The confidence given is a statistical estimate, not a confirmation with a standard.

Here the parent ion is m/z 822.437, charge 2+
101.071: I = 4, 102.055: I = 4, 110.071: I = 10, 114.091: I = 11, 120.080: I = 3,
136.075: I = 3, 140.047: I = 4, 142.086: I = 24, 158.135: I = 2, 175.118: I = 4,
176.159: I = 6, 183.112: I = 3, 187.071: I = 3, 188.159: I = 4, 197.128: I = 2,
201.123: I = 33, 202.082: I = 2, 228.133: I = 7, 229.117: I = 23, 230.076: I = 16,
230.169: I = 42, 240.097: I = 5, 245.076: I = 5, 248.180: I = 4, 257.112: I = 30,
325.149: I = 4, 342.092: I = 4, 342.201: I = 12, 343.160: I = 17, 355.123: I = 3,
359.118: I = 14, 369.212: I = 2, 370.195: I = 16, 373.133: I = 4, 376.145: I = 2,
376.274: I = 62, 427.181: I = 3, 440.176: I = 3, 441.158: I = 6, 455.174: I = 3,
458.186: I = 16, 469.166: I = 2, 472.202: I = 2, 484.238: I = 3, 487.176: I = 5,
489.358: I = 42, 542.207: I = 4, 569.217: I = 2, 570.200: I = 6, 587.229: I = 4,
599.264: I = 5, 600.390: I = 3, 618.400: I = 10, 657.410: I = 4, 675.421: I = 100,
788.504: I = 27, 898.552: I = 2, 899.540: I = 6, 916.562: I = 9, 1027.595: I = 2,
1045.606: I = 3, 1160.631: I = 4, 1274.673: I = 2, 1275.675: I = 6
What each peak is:
376.274: y1
489.358: y2
618.400: y3
675.421: y4
788.504: y5
916.562: y6
1045.606: y7
1160.631: y8
1274.673: y9
142.086: b1
257.112: b2
370.195: b3
484.238: b4
599.264: b5
600.390: y3-H2O
657.410: y4-H2O
898.552: y6-H2O
899.540: y6-NH3
1027.595: y7-H2O
114.091: a1
229.117: a2
342.201: a3
187.071: int(GE)
202.082: int(ND-CO)
228.133: int(LN)
230.076: int(ND)
245.076: int(DE)
343.160: int(DLN)
355.123: int(DEQ-H2O)
359.118: int(NDE)
373.133: int(DEQ)
458.186: int(DLND)
472.202: int(LNDE)
487.176: int(NDEQ)
101.071: Imm-Q
102.055: Imm-E
230.169: cleaved tag
Possible identities: {"(ac)-VDLNDEQIGELK(tmt)": "near certain"}
Modified residues: acetylation on the N-terminus and a TMT 6/10/11-plex tag on K12
Source protein: EF-hand domain-containing protein (NEMVEDRAFT_v1g160631, A7RMQ1)
Organism: Nematostella vectensis
Neutral mass: 1642.859 Da
Order not shown by the fragments: none

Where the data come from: Sample organism: Nematostella vectensis. Conditions of this sample: material: decellularized mesoglea (extracellular matrix). Protease: trypsin. Which instrument? Q Exactive.